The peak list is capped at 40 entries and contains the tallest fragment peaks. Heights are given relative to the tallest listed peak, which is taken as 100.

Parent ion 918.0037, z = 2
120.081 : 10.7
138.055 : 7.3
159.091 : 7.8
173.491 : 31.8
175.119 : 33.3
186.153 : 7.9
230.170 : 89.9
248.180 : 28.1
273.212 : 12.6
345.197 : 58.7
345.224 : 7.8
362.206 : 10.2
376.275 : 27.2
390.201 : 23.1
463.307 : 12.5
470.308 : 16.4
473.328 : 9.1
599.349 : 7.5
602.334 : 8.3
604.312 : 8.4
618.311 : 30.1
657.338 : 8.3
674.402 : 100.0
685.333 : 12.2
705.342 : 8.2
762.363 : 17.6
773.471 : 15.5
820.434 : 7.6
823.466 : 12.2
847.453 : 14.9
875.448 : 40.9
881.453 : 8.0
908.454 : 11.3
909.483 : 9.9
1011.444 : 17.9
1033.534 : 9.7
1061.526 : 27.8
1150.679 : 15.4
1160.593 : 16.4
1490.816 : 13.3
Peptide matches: {"(tmt)-DPNEPVLLEEPVVR": "85%"}
Modifications: a TMT 6/10/11-plex tag on the N-terminus | Calculated mass: 1834.0039 Da | Error: -6.0 ppm | Intensity explained: 34% | Backbone bonds with an ion: 6 of 13 | Measured neutral mass: 1833.993 Da | Order not shown by the fragments: P2-E4, P5-V6, L7-E9, P11-V13
Matched peaks:
ion	m/z
y1	175.12
tag ion	230.17
b1	345.20
y4	470.31
y5	599.35
a4	657.34
b4	685.33
y7-H2O	823.47
b6	881.45
y10	1150.68
y13	1490.82

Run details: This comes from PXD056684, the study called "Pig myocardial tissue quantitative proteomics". The sample analysed here came from Sus scrofa domesticus. Peptides were produced with trypsin as the protease. Run on Orbitrap Fusion, fragmented with HCD.